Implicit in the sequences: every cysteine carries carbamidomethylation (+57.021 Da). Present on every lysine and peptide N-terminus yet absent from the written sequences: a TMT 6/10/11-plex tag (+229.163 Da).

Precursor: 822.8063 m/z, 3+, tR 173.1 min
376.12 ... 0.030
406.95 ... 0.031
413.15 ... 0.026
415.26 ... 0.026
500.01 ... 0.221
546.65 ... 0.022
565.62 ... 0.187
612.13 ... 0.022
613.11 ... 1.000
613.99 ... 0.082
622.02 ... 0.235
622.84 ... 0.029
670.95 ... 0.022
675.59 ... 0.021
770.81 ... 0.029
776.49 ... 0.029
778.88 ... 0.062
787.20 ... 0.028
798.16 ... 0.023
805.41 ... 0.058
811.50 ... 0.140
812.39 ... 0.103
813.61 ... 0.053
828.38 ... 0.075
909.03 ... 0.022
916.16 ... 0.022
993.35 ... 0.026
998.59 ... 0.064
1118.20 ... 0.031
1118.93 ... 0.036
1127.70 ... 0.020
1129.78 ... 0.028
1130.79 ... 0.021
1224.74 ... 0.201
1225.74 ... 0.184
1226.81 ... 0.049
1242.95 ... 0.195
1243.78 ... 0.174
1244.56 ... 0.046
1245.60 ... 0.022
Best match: LETVGVLGMLPPFAPPAGLTTR
Chance of being right: 90%
Chemical formula: C111[13C]4H189N26[15N]O30S | Error: +2.1 ppm | Explained intensity: 65% | Bonds covered: 5 of 21 | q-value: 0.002 | Neutral mass: 2465.397 Da
Assigned peaks: 406.95 -> y8++; 500.01 -> b8++; 565.62 -> b9++; 613.11 -> y12++; 622.02 -> b10++; 916.16 -> b16-H2O++; 998.59 -> b8; 1127.70 -> y11; 1129.78 -> b9; 1130.79 -> b9 M+1; 1224.74 -> y12 or b10-H2O; 1242.95 -> b10; 1243.78 -> b10 M+1

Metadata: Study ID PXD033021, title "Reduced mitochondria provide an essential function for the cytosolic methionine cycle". The sample under study is from Paratrimastix pyriformis. Conditions of this sample: material: cells; tmt channels: differential centrifugation subcellular fractions (LOPIT). Proteins were cut into peptides with trypsin. Mass spectrometer Orbitrap Fusion, fragmentation CID. MS2 resolution: low (0.5 m/z tolerance).